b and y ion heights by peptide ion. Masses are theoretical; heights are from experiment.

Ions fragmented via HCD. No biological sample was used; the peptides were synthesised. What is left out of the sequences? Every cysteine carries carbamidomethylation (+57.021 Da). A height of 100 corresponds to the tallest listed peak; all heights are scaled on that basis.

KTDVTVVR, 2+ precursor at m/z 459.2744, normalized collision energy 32
175.119 13 y1
230.150 4 b2
274.187 2 y2
345.177 4 b3
373.256 4 y3
444.245 2 b4
474.303 22 y4
573.372 34 y5
644.361 1 b6
688.399 65 y6
789.446 100 y7

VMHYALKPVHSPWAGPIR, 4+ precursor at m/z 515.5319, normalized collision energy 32
175.119 13 y1
193.132 14 y3++
221.642 8 y4++
231.116 6 b2
288.203 8 y2
368.175 31 b3
385.256 27 y3
392.883 6 b10+++
398.727 35 y7++
421.894 5 b11+++
422.231 6 b7++
442.277 82 y4
454.245 5 b12+++
510.772 15 y9++
513.314 100 y5
531.238 9 b4
539.950 3 b14+++
560.307 2 y10++
564.651 2 y15+++
588.821 8 b10++
602.276 21 b5
608.833 19 y11++
610.337 27 y16+++
632.337 16 b11++
654.017 10 y17+++
672.880 6 y12++
680.863 5 b12++
699.394 29 y6
715.360 17 b6
729.422 2 y13++
764.941 8 y14++
773.903 4 b13++
796.446 38 y7
843.455 2 b7
846.473 12 y15++
883.478 15 y8
1020.537 5 y9
1216.659 5 y11

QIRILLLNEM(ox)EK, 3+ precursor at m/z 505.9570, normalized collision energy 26
147.113 4 y1
256.171 2 b4++
276.155 3 y2
312.713 17 b5++
333.642 3 y5++
369.255 15 b6++
390.184 13 y6++
398.251 2 b3
423.191 8 y3
425.797 2 b7++
446.726 2 y7++
511.335 16 b4
552.233 19 y4
624.419 53 b5
637.860 9 y10++
666.276 100 y5
694.403 6 y11++
737.503 75 b6
779.360 51 y6
850.587 7 b7
892.444 11 y7

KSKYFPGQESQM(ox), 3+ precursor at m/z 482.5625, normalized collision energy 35
166.053 100 y1
216.134 7 b2
294.112 2 y2
327.684 4 b5++
344.229 5 b3
376.211 3 b6++
404.721 6 b7++
468.751 9 b8++
507.293 3 b4
533.272 15 b9++
576.788 11 b10++
640.817 3 b11++
654.361 14 b5
751.414 1 b6
808.435 3 b7
936.494 4 b8
1065.536 1 b9
1152.568 2 b10

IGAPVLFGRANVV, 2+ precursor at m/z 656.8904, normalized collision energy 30
118.086 7 y1
171.113 34 b2
217.155 8 y2
242.150 36 b3
339.203 36 b4
438.271 20 b5
536.319 46 y10++
548.817 11 b11++
551.355 7 b6
558.336 5 y5
571.838 3 y11++
598.351 5 b12++
615.357 56 y6
698.424 3 b7
762.426 100 y7
875.510 84 y8
911.546 3 b9
974.578 20 y9
1071.631 28 y10
1096.626 8 b11
1199.690 10 y12

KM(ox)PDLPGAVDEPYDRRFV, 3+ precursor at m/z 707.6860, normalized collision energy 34
118.086 2 y1
265.155 1 y2
276.138 24 b2
289.182 13 y4++
421.256 5 y3
476.754 28 y7++
488.217 2 b4
541.275 55 y8++
577.357 34 y4
598.788 2 y9++
601.301 3 b5
648.323 1 y10++
683.841 2 y11++
698.354 1 b6
712.352 13 y12++
760.878 77 y13++
817.420 76 y14++
826.413 2 b8
874.934 13 y15++
923.460 100 y16++
952.500 6 y7
996.978 3 y17++
1040.508 2 b10
1081.542 8 y8

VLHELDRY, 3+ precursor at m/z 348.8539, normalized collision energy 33
182.081 4 y1
338.182 27 y2
350.219 4 b3
416.701 80 y6++
453.209 15 y3
473.243 6 y7++
566.293 40 y4
695.336 100 y5
832.395 10 y6

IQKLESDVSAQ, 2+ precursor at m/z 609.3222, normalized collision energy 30
147.076 100 y1
218.114 30 y2
242.150 12 b2
305.146 10 y3
370.245 2 b3
404.214 2 y4
407.719 2 b7++
457.253 3 b8++
483.329 4 b4
500.769 3 b9++
536.288 5 b10++
606.273 3 y6
612.372 6 b5
814.430 7 b7
913.499 9 b8
976.495 12 y9
1000.531 8 b9
1071.568 14 b10
1104.553 3 y10